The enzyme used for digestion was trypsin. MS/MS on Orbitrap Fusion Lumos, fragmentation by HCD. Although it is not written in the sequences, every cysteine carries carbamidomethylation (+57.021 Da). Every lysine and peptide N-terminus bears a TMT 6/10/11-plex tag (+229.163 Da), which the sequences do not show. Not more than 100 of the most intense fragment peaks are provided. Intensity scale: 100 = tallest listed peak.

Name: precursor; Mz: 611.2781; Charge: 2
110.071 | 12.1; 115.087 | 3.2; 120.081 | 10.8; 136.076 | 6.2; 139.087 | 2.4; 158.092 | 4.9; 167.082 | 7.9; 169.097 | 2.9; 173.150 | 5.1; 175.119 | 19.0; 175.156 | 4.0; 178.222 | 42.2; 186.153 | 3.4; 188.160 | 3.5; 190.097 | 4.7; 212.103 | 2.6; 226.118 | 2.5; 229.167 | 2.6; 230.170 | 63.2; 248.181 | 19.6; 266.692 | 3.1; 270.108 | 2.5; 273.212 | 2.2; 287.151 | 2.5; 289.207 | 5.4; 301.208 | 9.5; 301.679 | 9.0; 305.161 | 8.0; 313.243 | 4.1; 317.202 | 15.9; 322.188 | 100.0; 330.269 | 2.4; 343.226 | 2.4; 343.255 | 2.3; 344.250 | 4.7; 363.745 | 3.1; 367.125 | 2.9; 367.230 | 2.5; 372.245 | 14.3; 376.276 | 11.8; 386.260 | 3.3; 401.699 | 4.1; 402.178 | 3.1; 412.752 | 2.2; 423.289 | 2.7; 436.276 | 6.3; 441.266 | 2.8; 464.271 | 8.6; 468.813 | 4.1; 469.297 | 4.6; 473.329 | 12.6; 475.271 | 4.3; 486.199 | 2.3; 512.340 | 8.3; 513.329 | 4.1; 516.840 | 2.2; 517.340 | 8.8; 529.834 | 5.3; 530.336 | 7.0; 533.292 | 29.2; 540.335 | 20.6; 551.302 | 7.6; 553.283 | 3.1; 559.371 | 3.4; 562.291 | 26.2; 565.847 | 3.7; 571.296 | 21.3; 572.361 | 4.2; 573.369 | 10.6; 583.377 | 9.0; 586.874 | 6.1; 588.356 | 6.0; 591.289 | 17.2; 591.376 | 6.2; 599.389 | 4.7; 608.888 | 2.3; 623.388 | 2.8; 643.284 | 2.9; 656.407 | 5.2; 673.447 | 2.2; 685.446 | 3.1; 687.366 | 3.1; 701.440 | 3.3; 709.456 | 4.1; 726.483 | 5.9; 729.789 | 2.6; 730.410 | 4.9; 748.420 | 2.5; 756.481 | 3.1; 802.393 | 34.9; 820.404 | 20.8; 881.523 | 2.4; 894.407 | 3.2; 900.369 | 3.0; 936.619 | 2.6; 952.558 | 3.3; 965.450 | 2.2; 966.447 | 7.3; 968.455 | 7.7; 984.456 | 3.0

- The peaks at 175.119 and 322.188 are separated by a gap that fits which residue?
  Gap: 147.069 | Match: phenylalanine (F) | Residue mass: 147.068

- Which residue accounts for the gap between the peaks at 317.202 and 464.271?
  Peak-to-peak difference 147.069; matches phenylalanine (F), residue mass 147.068.

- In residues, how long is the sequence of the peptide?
  Residue count: 8.

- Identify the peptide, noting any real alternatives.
  SFS[+79.9663]PGDFR
Confidence: 0.99

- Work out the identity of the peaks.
  322.19 (y2) | 230.17 (tag ion) | 802.39 (b6-H3PO4) | 533.29 (b3-H3PO4) | 562.29 (prec-H3PO4++) | 175.12 (y1) | 591.29 (y5) | 317.20 (b1) | 120.08 (Imm-F) | 464.27 (b2) | 305.16 (y2-NH3) | 436.28 (a2) | 289.21 (a1) | 158.09 (y1-NH3) | 687.37 (b5-H3PO4) | 900.37 (b6) | 270.11 (PGD internal)

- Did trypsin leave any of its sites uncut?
  Missed sites: 0.

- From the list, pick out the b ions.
  b1, b2 and b6.

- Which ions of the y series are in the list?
  y1, y2 and y5.

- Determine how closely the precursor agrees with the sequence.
  The calculated m/z is 611.2788, so the error is -1.1 ppm.